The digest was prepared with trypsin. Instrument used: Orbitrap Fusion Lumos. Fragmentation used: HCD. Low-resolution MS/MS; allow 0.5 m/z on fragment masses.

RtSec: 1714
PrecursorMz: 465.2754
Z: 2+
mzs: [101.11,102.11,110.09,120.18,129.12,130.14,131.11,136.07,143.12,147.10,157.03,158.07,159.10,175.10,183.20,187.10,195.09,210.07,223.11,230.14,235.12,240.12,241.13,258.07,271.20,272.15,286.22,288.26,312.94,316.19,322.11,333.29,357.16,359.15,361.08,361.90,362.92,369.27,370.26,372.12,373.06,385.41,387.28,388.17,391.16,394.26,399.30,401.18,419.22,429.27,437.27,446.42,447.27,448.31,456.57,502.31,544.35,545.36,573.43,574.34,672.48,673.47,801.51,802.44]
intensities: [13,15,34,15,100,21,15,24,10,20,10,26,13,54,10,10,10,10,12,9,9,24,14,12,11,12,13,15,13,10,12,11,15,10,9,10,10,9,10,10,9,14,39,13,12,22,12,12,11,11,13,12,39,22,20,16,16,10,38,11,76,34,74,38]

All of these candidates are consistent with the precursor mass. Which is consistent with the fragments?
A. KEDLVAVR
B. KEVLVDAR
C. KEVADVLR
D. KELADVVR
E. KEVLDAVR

C, namely KEVADVLR. A count of matched b and y ions gives 7 for A, 9 for B, 12 for C, 6 for D and 8 for E.

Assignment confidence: high
Fragment annotation:
  101.11 a1
  175.10 y1
  230.14 a2
  240.12 b2-H2O
  258.07 b2
  271.20 y2-NH3
  288.26 y2
  357.16 b3
  369.27 y3-H2O
  370.26 y3-NH3
  387.28 y3
  388.17 y3 13C
  456.57 p-H2O^2+
  502.31 y4
  573.43 y5
  574.34 y5 13C
  672.48 y6
  673.47 y6 13C
  801.51 y7
  802.44 y7 13C